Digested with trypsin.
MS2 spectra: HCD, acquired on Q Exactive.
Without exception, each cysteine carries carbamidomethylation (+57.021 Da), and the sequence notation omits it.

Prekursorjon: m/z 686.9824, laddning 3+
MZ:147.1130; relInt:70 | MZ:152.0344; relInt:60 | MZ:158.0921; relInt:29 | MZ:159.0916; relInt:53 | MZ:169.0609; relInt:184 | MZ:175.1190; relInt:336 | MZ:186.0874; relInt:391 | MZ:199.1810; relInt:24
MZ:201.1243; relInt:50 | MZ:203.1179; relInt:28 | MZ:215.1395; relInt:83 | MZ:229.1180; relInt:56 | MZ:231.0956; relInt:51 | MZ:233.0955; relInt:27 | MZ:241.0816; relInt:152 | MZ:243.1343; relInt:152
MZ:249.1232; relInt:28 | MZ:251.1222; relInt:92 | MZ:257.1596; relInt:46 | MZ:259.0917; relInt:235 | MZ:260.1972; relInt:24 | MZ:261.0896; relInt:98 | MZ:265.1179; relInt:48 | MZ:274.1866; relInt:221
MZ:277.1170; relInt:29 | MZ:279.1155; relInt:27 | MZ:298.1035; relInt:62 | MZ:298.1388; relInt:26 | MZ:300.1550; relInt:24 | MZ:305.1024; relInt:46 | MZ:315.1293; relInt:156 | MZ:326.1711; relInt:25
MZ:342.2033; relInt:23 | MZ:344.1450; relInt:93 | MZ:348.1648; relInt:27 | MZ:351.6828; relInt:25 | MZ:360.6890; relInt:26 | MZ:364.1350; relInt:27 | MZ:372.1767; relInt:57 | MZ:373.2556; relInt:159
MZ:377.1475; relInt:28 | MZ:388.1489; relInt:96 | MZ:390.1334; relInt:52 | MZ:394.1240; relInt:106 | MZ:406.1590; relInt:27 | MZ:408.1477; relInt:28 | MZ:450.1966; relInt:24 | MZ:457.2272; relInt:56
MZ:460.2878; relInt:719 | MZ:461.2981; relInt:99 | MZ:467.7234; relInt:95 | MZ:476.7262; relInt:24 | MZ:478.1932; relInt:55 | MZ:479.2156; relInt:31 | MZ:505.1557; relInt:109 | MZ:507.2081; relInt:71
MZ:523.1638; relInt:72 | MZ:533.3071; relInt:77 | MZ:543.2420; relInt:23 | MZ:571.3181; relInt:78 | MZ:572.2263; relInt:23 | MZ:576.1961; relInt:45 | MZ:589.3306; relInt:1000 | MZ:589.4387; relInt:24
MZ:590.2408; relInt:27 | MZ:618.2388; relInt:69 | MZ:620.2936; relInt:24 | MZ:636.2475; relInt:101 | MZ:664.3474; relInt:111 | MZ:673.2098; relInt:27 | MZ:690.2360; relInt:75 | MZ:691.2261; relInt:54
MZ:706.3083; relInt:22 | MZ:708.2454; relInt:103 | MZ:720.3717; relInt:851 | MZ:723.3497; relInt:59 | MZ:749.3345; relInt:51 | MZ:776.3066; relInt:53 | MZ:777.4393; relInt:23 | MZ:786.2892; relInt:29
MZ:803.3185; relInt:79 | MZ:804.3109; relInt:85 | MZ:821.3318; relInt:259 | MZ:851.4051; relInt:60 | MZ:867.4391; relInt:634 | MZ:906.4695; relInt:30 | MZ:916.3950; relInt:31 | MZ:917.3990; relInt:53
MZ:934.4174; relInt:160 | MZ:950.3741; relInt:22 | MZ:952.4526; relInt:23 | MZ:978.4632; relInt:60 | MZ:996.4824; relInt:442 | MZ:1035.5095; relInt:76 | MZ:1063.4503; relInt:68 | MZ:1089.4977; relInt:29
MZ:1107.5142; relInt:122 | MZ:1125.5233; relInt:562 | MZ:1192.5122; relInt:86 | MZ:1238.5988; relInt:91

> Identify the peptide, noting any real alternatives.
{"GQEYDDLIEEFMESVVR": "99%"}

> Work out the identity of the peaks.
158.0921 [a2]; 169.0609 [b2-NH3]; 175.1190 [y1]; 186.0874 [b2]; 201.1243 [DL-CO internal]; 215.1395 [IE-CO internal]; 229.1180 [DL internal]; 231.0956 [EE-CO internal]; 233.0955 [ME-CO internal]; 241.0816 [EE-H2O internal]; 243.1343 [IE internal]; 249.1232 [EF-CO internal]; 251.1222 [FM-CO internal]; 257.1596 [y2-NH3]; 259.0917 [EE internal]; 261.0896 [ME internal]; 274.1866 [y2]; 277.1170 [EF internal]; 279.1155 [FM internal]; 298.1035 [b3-NH3]; 315.1293 [b3]; 342.2033 [DLI internal]; 344.1450 [DDL internal]; 351.6828 [y6-H2O++]; 360.6890 [y6++]; 372.1767 [IEE internal]; 373.2556 [y3]; 388.1489 [EEF-H2O internal]; 394.1240 [YDD internal]; 406.1590 [EEF internal]; 450.1966 [a4]; 457.2272 [DDLI internal]; 460.2878 [y4]; 478.1932 [b4]; 507.2081 [YDDL internal]; 523.1638 [EYDD internal]; 571.3181 [y5-H2O]; 576.1961 [b5-NH3]; 589.3306 [y5]; 690.2360 [b6-H2O]; 691.2261 [b6-NH3]; 708.2454 [b6]; 720.3717 [y6]; 803.3185 [b7-H2O]; 804.3109 [b7-NH3]; 821.3318 [b7]; 867.4391 [y7]; 934.4174 [b8]; 978.4632 [y8-H2O]; 996.4824 [y8]; 1063.4503 [b9]; 1107.5142 [y9-H2O]; 1125.5233 [y9]; 1238.5988 [y10]

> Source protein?
Malic enzyme (PSYICH_LOCUS2304, A0A9P0CJJ4), residues 288 to 304.

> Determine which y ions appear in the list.
y1, y2, y3, y4, y5, y6, y7, y8, y9 and y10.

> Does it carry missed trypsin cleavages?
Count: 0.

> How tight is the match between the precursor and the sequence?
The calculated m/z equals 686.9823; accordingly, the error equals +0.1 ppm.